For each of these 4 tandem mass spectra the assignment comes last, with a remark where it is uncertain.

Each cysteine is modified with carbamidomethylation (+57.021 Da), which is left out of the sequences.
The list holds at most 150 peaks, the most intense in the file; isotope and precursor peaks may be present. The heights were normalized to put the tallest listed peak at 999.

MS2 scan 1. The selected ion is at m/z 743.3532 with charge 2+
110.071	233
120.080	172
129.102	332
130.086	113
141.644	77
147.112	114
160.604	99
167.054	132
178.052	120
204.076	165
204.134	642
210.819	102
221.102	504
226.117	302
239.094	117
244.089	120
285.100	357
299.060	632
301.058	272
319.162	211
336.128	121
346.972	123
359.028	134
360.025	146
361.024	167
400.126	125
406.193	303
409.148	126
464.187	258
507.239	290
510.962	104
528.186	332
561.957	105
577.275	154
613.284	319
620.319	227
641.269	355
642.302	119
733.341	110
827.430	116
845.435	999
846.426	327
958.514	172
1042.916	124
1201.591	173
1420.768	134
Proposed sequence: M[Oxidation]HN[Deamidated]QIPQITSDGK (prob. 0.99)
Fragment assignments:
- y1 +K, 147.112
- y2 +G, 204.134
- y3 +D, 319.162
- y4 +S, 406.193
- y5 +T, 507.239
- y6 +I, 620.319
- y8 +PQ, 845.435
- y9 +I, 958.514
- y11 +N[Deamidated]Q, 1201.591
- b2 +M[Oxidation]H, 285.100
- b3 +N[Deamidated], 400.126
- b4 +Q, 528.186
- b5 +I, 641.269
- y1-H2O, 129.102
- y1-NH3, 130.086
- y8-H2O, 827.430
- b2-CH4SO, 221.102
- b3-CH4SO, 336.128
- b4-CH4SO, 464.187
- int. PQ, 226.117
- int. N[Deamidated]Q, 244.089
- int. PQITSD, 642.302
- imm H, 110.071

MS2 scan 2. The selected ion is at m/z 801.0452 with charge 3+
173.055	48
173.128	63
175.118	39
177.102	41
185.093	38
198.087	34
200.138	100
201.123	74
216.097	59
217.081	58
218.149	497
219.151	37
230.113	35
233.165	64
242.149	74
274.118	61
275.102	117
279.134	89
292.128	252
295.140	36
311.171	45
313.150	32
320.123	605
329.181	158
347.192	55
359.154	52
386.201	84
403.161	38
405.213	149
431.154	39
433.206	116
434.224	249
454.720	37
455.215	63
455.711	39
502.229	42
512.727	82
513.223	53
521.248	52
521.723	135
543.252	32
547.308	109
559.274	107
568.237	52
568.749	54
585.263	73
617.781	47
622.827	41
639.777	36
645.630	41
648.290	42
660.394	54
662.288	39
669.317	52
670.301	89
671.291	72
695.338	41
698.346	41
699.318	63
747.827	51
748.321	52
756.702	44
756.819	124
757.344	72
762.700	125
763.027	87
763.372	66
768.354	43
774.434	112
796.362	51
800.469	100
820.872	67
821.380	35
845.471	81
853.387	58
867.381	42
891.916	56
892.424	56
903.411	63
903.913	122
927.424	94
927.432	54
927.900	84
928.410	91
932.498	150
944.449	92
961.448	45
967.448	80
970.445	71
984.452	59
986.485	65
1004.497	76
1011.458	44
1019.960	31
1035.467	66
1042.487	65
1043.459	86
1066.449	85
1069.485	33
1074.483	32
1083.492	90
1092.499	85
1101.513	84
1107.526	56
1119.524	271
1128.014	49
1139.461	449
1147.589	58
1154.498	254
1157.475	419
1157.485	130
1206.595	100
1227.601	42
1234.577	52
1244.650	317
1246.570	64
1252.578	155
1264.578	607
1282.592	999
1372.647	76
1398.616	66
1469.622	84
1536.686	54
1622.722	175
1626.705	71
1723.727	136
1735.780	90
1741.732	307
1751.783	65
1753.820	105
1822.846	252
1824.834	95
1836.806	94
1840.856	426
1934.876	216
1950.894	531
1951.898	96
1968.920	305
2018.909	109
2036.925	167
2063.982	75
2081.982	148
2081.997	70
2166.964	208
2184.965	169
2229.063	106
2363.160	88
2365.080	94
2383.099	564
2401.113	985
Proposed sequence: none found

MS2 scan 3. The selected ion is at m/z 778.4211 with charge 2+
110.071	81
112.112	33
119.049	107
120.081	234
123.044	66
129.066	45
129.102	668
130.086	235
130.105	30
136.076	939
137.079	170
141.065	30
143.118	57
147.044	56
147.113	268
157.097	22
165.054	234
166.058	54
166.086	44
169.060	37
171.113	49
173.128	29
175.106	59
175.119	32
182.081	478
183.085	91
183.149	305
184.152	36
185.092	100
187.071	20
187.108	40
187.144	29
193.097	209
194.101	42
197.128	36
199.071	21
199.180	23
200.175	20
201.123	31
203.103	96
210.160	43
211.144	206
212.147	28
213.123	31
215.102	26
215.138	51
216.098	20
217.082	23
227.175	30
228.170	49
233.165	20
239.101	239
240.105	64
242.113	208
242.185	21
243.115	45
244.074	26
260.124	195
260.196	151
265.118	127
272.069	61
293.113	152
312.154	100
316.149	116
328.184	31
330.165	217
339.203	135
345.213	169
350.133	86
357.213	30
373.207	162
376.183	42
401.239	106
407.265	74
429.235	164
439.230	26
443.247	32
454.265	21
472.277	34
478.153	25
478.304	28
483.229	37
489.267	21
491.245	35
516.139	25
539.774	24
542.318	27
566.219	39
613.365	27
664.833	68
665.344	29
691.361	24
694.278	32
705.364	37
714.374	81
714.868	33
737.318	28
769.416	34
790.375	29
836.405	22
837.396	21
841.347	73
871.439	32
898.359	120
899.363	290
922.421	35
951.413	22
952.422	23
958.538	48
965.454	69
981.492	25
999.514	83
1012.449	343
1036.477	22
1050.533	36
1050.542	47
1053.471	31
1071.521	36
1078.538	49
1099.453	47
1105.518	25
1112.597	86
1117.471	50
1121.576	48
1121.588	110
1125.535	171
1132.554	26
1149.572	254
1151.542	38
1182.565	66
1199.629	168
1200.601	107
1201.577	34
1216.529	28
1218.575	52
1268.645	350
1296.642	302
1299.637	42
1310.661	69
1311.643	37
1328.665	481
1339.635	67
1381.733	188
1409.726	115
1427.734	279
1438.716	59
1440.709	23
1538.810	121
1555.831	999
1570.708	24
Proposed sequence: KVESLQEEIAFLK with a sodium ion in place of a proton (+21.982 Da) (unlocalised) (prob. 0.90)
Fragment assignments:
- y1 +K, 147.113
- y2 +L, 260.196
- y3 +F, 407.265
- y4 +A, 478.304
- y8, 999.514
- y9 +L, 1112.597
- y10 +S, 1199.629
- y11 +E, 1328.665
- y11^2+, 664.833
- y12 +V, 1427.734
- y12^2+, 714.374
- b2 +KV, 228.170
- b3 +E, 357.213
- b7, 836.405
- b8 +E, 965.454
- b8^2+, 483.229
- b9 +I, 1078.538
- b9^2+, 539.774
- b10 +A, 1149.572
- b11 +F, 1296.642
- b12 +L, 1409.726
- b12^2+, 705.364
- y1-H2O, 129.102
- y1-NH3, 130.086
- y2-H2O, 242.185
- y8-H2O, 981.492
- y11-H2O, 1310.661
- y11-NH3, 1311.643
- b2-H2O, 210.160
- b2-NH3, 211.144
- b3-H2O, 339.203
- b10-NH3, 1132.554
- a2, 200.175
- a9, 1050.542
- a10, 1121.576
- a11, 1268.645
- a12, 1381.733
- precursor-H2O^2+, 769.416
- precursor, 1555.831
- int. ESL-H2O, 312.154
- int. VES, 316.149
- int. ESL, 330.165
- int. VESL, 429.235
- imm F, 120.081
- y1-H2O M+1, 130.105
- b2-NH3 M+1, 212.147

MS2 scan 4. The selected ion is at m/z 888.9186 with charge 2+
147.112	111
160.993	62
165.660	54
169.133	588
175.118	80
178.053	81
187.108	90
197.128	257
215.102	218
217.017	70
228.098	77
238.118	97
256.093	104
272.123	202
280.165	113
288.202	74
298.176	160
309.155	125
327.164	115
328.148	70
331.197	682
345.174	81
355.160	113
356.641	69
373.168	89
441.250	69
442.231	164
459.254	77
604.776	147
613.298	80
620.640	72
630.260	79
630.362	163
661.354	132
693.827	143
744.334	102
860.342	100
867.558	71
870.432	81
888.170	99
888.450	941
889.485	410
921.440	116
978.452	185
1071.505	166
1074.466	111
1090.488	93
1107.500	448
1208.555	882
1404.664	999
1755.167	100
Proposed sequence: VDGTPVTQ[Deamidated]GMETTQPSK (prob. 0.99)
Fragment assignments:
- y1 +K, 147.112
- y3 +PS, 331.197
- y4 +Q, 459.254
- y6 +TT, 661.354
- y8 +ME, 921.440
- y9 +G, 978.452
- y10 +Q[Deamidated], 1107.500
- y11 +T, 1208.555
- y11^2+, 604.776
- y13 +PV, 1404.664
- b2 +VD, 215.102
- b3 +G, 272.123
- b4 +T, 373.168
- y4-H2O, 441.250
- y4-NH3, 442.231
- y13-H2O^2+, 693.827
- b4-H2O, 355.160
- a2, 187.108
- a4, 345.174
- int. PV-CO, 169.133
- int. PV, 197.128
- int. TPV-H2O, 280.165
- int. TPV, 298.176
- int. TQP-H2O, 309.155
- int. TQP, 327.164

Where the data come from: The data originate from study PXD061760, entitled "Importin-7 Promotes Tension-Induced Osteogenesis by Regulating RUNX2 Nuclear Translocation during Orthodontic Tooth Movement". The sample material stems from Rattus norvegicus. Enzyme used for proteolysis: trypsin. Spectrometer: Q Exactive. Where isotope peaks gave a fragment's charge, it was converted to its singly charged m/z.